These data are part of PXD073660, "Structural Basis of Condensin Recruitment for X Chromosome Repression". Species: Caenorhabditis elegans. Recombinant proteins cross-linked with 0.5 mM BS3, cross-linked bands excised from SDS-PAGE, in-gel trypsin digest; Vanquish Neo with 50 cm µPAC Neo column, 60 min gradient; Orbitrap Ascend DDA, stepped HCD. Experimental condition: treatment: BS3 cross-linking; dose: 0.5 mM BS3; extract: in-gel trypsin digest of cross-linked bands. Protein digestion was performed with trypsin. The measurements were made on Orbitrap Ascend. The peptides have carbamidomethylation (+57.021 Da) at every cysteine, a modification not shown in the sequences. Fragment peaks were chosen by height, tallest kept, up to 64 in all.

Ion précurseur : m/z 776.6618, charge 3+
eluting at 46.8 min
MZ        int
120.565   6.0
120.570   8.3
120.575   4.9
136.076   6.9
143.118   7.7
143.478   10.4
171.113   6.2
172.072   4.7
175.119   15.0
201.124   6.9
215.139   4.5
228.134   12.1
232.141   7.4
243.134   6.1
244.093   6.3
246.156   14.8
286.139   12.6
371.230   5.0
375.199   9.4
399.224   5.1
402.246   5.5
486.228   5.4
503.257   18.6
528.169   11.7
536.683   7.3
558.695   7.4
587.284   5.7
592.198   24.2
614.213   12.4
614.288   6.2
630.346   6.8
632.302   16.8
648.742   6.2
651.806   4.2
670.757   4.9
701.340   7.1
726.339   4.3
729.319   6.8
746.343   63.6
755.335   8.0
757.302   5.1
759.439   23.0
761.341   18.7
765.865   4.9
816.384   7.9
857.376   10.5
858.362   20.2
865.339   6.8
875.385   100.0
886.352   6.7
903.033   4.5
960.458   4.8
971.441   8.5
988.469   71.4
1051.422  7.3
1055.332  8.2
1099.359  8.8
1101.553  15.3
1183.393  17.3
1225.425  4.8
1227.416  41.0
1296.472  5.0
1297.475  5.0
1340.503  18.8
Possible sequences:
  VQLTQMDDDQLLENEQEAR + an iron(III) ion in place of three protons (+52.911 Da) (site open) (fairly confident)
Protein match: Condensin complex subunit 1 (dpy-28, Q9U2M1); Residues: 653-671
Fragment matches: 875.385 y7, 988.469 y8, 746.343 y6, 1227.416 b10, 858.362 y7-NH3, 1340.503 b11, 503.257 y4, 632.302 y5, 1101.553 y9, 175.119 y1, 246.156 y2, 228.134 b2, 857.376 y7-H2O, 375.199 y3, 1099.359 b9, 971.441 y8-NH3, 729.319 y6-NH3, 244.093 DQ internal, 614.288 y5-H2O, 243.134 LE internal, 486.228 y4-NH3, 215.139 LT internal